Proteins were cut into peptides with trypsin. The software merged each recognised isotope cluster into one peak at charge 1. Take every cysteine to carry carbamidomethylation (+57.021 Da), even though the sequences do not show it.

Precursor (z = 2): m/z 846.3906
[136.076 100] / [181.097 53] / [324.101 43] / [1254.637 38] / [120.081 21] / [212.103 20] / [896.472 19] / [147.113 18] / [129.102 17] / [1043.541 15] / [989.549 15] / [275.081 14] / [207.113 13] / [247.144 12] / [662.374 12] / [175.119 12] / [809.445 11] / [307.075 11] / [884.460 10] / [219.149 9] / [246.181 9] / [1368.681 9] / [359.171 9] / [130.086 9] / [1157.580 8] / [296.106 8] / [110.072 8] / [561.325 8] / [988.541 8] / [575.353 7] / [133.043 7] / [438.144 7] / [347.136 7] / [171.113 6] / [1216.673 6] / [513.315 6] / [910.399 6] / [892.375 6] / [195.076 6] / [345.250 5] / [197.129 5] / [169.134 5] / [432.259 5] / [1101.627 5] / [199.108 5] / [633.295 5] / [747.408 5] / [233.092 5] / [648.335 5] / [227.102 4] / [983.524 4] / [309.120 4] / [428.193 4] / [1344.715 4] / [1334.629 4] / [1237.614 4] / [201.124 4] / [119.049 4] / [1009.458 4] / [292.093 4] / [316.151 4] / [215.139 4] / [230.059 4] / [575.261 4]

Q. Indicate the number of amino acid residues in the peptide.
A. 14 amino acid residues.

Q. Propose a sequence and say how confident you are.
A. YCNPNFSFTSEVVK
Certainty: firm, 99%

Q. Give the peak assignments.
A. Imm-Y at 136.076, b2+ at 324.101, y11+ at 1254.637, Imm-F at 120.081, int NP at 212.103, y8+ at 896.472, y1+ at 147.113, y1-H2O+ at 129.102, y9+ at 1043.541, int CN at 275.081, y6+ at 662.374, y7+ at 809.445, y2+ at 246.181, y12+ at 1368.681, int PNF at 359.171, y1-NH3+ at 130.086, y10+ at 1157.580, a2+ at 296.106, y5+ at 561.325, Imm-C(cam) at 133.043, b3+ at 438.144, y3+ at 345.250, y11-NH3+ at 1237.614, int SEV at 316.151

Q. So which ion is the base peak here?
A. The peak at m/z 136.076 comes from Imm-Y, that is, the immonium ion of tyrosine.

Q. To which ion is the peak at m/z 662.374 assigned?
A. m/z 662.374 corresponds to y6+, i.e. the last 6 residues (TSEVVK), charge 1+.

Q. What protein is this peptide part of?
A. Nibrin (LOC118264526, A0A9R0CXT1, Spodoptera frugiperda), residues 311 to 324 (shared; other genes: 1).

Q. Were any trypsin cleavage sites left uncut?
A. Zero missed sites.